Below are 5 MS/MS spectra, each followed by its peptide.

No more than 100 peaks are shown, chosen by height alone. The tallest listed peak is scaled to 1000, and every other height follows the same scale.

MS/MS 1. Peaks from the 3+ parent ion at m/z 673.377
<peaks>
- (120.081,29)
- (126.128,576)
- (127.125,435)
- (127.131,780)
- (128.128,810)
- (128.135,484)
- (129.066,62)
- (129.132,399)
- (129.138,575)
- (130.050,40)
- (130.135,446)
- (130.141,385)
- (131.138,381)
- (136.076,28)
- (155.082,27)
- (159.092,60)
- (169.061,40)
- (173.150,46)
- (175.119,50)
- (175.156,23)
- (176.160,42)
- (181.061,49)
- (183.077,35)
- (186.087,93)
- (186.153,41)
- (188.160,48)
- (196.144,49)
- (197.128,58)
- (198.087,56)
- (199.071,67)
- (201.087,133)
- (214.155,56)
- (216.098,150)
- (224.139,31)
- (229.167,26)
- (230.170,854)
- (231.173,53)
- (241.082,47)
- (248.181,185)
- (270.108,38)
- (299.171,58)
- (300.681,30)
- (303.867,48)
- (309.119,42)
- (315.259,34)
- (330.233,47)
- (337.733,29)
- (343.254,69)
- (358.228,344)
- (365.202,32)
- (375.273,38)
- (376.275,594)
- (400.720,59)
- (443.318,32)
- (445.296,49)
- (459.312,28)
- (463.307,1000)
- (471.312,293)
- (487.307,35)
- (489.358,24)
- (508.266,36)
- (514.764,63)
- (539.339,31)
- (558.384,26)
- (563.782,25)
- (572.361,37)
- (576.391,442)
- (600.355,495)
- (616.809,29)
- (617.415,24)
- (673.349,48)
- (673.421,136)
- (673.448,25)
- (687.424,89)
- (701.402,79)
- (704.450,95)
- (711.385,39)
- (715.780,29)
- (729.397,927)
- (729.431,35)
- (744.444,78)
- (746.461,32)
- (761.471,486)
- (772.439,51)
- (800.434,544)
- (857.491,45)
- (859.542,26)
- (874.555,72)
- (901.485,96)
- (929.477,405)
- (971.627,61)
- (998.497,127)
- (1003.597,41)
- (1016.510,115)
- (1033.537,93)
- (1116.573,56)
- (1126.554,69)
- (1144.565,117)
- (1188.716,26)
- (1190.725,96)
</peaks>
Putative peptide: [+229.1629]-QLEEAESQIGQLSK[+229.1629] 99%
Molecular formula: C81[13C]8H150N20[15N]2O30
Theoretical neutral mass: 2017.1097 Da
Fragment matches: {"376.275": "y1", "463.307": "y2", "576.391": "y3", "704.450": "y4", "761.471": "y5", "874.555": "y6", "358.228": "b1", "471.312": "b2", "600.355": "b3", "729.397": "b4", "800.434": "b5", "929.477": "b6", "1016.510": "b7", "1144.565": "b8", "445.296": "y2-H2O", "558.384": "y3-H2O", "687.424": "y4-NH3", "744.444": "y5-NH3", "711.385": "b4-H2O", "998.497": "b7-H2O", "1126.554": "b8-H2O", "330.233": "a1", "443.318": "a2", "572.361": "a3", "701.402": "a4", "772.439": "a5", "901.485": "a6", "1116.573": "a8", "183.077": "internal EA-H2O", "186.087": "internal GQ", "198.087": "internal SQ-H2O", "201.087": "internal EA", "216.098": "internal SQ", "299.171": "internal QIG", "230.170": "intact tag", "126.128": "tag reporter", "127.125": "tag reporter", "127.131": "tag reporter", "128.128": "tag reporter", "128.135": "tag reporter", "129.132": "tag reporter", "129.138": "tag reporter", "130.135": "tag reporter", "130.141": "tag reporter", "131.138": "tag reporter", "231.173": "intact tag iso1"}

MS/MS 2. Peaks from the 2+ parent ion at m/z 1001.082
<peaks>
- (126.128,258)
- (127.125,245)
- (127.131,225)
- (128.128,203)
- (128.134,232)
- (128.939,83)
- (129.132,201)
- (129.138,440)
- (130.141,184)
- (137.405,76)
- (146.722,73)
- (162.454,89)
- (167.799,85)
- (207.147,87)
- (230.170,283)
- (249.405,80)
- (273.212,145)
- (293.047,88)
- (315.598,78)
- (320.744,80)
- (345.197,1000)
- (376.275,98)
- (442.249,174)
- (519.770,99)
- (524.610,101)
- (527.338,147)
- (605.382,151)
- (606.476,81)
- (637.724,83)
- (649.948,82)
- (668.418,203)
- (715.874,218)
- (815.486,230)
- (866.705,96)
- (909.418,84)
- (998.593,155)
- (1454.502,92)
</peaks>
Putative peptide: [+229.1629]-DPILFPSFIHTQK[+229.1629] 99%
Molecular formula: C90[13C]8H151N19[15N]2O23
Theoretical neutral mass: 2000.1501 Da
Fragment matches: {"376.275": "y1", "605.382": "y3", "345.197": "b1", "442.249": "b2", "668.418": "b4", "815.486": "b5", "527.338": "a3", "230.170": "intact tag", "126.128": "tag reporter", "127.125": "tag reporter", "127.131": "tag reporter", "128.128": "tag reporter", "128.134": "tag reporter", "129.132": "tag reporter", "129.138": "tag reporter", "130.141": "tag reporter"}

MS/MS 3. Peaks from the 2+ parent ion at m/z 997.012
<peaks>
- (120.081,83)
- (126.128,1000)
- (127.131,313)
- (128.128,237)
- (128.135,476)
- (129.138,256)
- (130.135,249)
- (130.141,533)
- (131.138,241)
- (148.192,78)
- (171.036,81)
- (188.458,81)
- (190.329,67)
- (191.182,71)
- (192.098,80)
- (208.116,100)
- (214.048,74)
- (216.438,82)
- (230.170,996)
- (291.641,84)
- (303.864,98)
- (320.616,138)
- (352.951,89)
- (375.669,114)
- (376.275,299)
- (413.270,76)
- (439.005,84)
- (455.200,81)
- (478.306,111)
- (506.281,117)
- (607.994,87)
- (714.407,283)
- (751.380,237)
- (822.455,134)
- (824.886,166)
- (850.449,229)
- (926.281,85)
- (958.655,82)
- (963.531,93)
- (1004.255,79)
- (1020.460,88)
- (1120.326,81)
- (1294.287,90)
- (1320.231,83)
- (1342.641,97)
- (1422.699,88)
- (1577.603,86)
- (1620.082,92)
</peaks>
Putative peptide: [+229.1629]-FETSGVIC[+57.0215]M[+15.9949]EAFK[+229.1629] 90%
Molecular formula: C83[13C]8H143N17[15N]2O26S2
Theoretical neutral mass: 1992.0102 Da
Fragment matches: {"376.275": "y1", "506.281": "b2", "751.380": "b5", "850.449": "b6", "963.531": "b7", "822.455": "a6", "120.081": "imm(F)", "230.170": "intact tag", "126.128": "tag reporter", "127.131": "tag reporter", "128.128": "tag reporter", "128.135": "tag reporter", "129.138": "tag reporter", "130.135": "tag reporter", "130.141": "tag reporter", "131.138": "tag reporter"}

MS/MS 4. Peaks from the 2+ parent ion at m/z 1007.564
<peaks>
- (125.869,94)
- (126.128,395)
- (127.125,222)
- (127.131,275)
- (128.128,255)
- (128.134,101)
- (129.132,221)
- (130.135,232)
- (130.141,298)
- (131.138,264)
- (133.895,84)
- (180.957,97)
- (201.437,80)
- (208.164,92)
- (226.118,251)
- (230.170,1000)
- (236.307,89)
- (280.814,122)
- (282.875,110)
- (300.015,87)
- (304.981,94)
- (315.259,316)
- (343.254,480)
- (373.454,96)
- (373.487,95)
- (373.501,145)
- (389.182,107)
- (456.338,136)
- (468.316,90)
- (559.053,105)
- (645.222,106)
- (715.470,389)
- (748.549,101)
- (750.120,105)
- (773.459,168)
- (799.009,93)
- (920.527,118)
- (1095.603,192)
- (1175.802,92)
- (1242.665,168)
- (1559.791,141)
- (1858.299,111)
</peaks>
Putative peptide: [+229.1629]-ILTTDFPQYFAIVTR 90%
Molecular formula: C93[13C]4H149N20[15N]O25
Theoretical neutral mass: 2013.1138 Da
Fragment matches: {"343.254": "b1", "456.338": "b2", "773.459": "b5", "920.527": "b6", "315.259": "a1", "389.182": "internal PQY", "230.170": "intact tag", "126.128": "tag reporter", "127.125": "tag reporter", "127.131": "tag reporter", "128.128": "tag reporter", "128.134": "tag reporter", "129.132": "tag reporter", "130.135": "tag reporter", "130.141": "tag reporter", "131.138": "tag reporter"}

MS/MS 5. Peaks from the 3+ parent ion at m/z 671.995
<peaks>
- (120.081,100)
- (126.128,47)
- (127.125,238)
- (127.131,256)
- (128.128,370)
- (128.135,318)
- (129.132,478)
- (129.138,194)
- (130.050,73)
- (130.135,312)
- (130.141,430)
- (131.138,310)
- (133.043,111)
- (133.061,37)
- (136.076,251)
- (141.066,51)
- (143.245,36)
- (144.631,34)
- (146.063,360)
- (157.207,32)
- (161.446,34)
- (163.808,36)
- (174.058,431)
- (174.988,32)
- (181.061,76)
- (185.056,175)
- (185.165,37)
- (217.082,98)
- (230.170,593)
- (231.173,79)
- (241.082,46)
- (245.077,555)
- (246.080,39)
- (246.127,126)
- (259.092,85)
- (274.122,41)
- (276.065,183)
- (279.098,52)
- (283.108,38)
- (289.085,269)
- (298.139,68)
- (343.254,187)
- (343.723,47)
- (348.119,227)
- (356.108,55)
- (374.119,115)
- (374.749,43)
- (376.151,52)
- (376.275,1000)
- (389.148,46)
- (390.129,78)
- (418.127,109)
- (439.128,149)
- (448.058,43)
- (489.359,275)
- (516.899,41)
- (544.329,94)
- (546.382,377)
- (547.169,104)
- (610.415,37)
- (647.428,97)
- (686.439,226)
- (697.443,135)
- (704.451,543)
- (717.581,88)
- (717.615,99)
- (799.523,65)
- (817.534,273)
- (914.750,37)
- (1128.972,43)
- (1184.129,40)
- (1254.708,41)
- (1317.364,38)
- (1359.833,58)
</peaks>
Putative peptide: [+42.0106]-MDEEYDC[+57.0215]IVLGTGLK[+229.1629] 99%
Molecular formula: C84[13C]4H141N18[15N]O30S2
Theoretical neutral mass: 2012.9638 Da
Fragment matches: {"376.275": "y1", "489.359": "y2", "546.382": "y3", "647.428": "y4", "704.451": "y5", "817.534": "y6", "174.058": "b1", "289.085": "b2", "418.127": "b3", "547.169": "b4", "686.439": "y5-H2O", "343.723": "y5-H2O++", "799.523": "y6-H2O", "146.063": "a1", "390.129": "a3", "217.082": "internal DE-CO", "241.082": "internal EE-H2O", "245.077": "internal DE", "246.127": "internal C[+57.0215]I-CO", "259.092": "internal EE", "274.122": "internal C[+57.0215]I", "276.065": "internal DC[+57.0215]", "279.098": "internal YD", "356.108": "internal DEE-H2O", "374.119": "internal DEE", "389.148": "internal DC[+57.0215]I", "439.128": "internal YDC[+57.0215]", "133.043": "imm(C(cam))", "136.076": "imm(Y)", "230.170": "intact tag", "126.128": "tag reporter", "127.125": "tag reporter", "127.131": "tag reporter", "128.128": "tag reporter", "128.135": "tag reporter", "129.132": "tag reporter", "129.138": "tag reporter", "130.135": "tag reporter", "130.141": "tag reporter", "131.138": "tag reporter", "231.173": "intact tag iso1", "246.080": "internal DE iso1"}

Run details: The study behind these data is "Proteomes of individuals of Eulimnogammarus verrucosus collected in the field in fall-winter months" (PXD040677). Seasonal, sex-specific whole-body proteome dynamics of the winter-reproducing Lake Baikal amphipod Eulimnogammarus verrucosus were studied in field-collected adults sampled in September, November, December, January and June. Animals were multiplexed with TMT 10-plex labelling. Whole animals ground in liquid nitrogen, SDS lysis, SP3 reduction, alkylation, trypsin digestion and TMT 10-plex labelling; nano-UPLC C18 reversed-phase 150 min gradient, Q Exactive HF, HCD; MaxQuant processing. Sample details: organism: Eulimnogammarus verrucosus; material: whole body; setting: lake littoral, field collected. The protease here was trypsin. Source instrument: Q Exactive HF. These are deconvoluted peaks, so an ion of higher charge, the precursor included, can appear at its 1+ m/z.